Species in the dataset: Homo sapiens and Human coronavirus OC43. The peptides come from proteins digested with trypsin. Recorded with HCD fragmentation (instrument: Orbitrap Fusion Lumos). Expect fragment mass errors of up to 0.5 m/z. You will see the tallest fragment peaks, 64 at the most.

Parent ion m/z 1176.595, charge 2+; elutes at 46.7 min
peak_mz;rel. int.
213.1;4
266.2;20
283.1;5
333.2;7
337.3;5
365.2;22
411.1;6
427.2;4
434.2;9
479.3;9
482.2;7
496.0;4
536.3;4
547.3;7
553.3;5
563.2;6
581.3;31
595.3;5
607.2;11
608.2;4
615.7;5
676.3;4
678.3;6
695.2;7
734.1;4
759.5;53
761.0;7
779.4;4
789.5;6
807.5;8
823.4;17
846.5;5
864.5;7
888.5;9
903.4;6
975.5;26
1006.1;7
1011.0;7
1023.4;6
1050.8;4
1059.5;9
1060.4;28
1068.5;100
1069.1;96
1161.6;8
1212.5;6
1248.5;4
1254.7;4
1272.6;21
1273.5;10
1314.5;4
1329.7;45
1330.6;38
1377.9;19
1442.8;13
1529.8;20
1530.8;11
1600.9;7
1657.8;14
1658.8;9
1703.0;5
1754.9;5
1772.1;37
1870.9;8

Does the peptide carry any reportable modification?
No, none to report.

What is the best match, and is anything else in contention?
TDPPAVNGASLGPSISEPDLTSVK [secure, 99%]

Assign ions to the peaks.
y3 +SVK 333.2; y4 +T 434.2; y5 +L 547.3; y7 +PD 759.5; y8 +E 888.5; y9 +S 975.5; y12 +PSI 1272.6; y13 +G 1329.7; y14 +L 1442.8; y15 +S 1529.8; y16 +A 1600.9; y17 +G 1657.8; y18 +N 1772.1; y19 +V 1870.9; y22^2 +PPA 1068.5; b4 411.1; b5 +A 482.2; b6 +V 581.3; b9 +NGA 823.4; b11 +SL 1023.4; y12-H2O 1254.7; y18-NH3 1754.9; y21-H2O^2 1011.0; y22-H2O^2 1059.5; b6-H2O 563.2; b7-NH3 678.3; a6 553.3; y12 M+1 1273.5; y13 M+1 1330.6; y15 M+1 1530.8; y17 M+1 1658.8

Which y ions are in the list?
y3, y4, y5, y7, y8, y9, y12, y13, y14, y15, y16, y17, y18, y19 and y22.